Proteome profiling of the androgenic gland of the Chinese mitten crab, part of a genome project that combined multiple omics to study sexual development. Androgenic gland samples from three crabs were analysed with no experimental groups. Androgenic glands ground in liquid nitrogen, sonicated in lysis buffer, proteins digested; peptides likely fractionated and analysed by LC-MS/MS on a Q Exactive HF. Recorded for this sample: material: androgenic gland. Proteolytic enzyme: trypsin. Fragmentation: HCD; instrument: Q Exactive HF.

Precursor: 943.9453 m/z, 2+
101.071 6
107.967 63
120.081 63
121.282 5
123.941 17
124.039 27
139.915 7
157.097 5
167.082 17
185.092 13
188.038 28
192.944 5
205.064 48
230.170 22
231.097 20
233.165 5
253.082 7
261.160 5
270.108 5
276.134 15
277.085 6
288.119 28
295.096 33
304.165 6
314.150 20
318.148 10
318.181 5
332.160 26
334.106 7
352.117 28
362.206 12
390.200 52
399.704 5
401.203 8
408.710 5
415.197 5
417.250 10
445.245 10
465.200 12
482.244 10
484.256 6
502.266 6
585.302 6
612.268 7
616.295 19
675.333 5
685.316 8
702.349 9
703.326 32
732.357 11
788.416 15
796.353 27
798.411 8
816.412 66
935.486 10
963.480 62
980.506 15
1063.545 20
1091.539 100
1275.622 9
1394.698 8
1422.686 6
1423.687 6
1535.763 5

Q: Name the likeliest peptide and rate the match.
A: [+229.1629]-C[+57.0215]PESLFQPSFLGM[+15.9949]E (99%)

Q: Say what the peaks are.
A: 295.096 [y2], 352.117 [y3], 465.200 [y4], 612.268 [y5], 796.353 [y7], 390.200 [b1], 616.295 [b3], 703.326 [b4], 816.412 [b5], 963.480 [b6], 1091.539 [b7], 1275.622 [b9], 1422.686 [b10], 1535.763 [b11], 231.097 [y2-CH4SO], 277.085 [y2-H2O], 288.119 [y3-CH4SO], 334.106 [y3-H2O], 401.203 [y4-CH4SO], 732.357 [y7-CH4SO], 685.316 [b4-H2O], 362.206 [a1], 675.333 [a4], 788.416 [a5], 935.486 [a6], 1063.545 [a7], 1394.698 [a10], 157.097 [int(PS-CO)], 167.082 [int(PS-H2O)], 185.092 [int(PS)], 205.064 [int(GM[+15.9949])], 233.165 [int(LF-CO)], 261.160 [int(LF)], 276.134 [int(FQ)], 314.150 [int(PSF-H2O)], 318.148 [int(LGM[+15.9949])], 318.181 [int(FLG)], 332.160 [int(PSF)], 445.245 [int(PSFL)], 502.266 [int(PSFLG)], 702.349 [int(PESLFQ)], 101.071 [immonium Q], 120.081 [immonium F], 230.170 [tag ion], 1423.687 [b10 iso1]

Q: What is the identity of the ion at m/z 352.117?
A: Peak m/z 352.117 -> y3: the last 3 residues (GME), charge 1+.